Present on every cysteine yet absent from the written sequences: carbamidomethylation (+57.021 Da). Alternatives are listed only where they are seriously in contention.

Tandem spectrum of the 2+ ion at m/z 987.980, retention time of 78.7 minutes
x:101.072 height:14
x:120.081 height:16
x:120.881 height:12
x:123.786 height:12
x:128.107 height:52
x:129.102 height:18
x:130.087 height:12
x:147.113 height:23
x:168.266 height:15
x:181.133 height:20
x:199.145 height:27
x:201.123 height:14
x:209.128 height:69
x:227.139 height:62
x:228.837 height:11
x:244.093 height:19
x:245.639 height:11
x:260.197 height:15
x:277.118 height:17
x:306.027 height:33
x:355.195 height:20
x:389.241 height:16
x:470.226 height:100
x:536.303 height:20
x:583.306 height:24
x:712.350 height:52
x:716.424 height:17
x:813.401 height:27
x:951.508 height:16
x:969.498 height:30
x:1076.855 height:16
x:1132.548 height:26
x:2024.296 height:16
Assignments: 147.113 [y1+ +K], 260.197 [y2+ +I], 389.241 [y3+ +E], 536.303 [y4+ +F], 813.401 [y6+ +NY], 969.498 [y8+ +GV], 1132.548 [y9+ +Y], 227.139 [b2+ +[+42.0106]-IA], 355.195 [b3+ +Q], 470.226 [b4+ +D], 583.306 [b5+ +L], 712.350 [b6+ +E], 129.102 [y1-H2O+], 130.087 [y1-NH3+], 951.508 [y8-H2O+], 209.128 [b2-H2O+], 128.107 [a1+], 199.145 [a2+], 244.093 [internal QD], 277.118 [internal FE], 101.072 [imm Q], 120.081 [imm F]
First choice: [+42.0106]-IAQDLEMYGVNYFEIK, probability 90%
Modifications: acetylation on the N-terminus | Matched intensity: 79% | Bond coverage: 12 of 15 | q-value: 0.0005 | From protein: Radixin (RDX, P35241) | Residues: 194-209

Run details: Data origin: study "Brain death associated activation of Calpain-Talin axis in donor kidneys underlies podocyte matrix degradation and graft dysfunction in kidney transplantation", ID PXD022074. The biological source of the sample is Homo sapiens. Sample details: run type: fraction series; material: kidney cortex biopsy, pooled; fraction: gel slice 10. The proteins were cleaved with trypsin. MS/MS acquired on Q Exactive HF.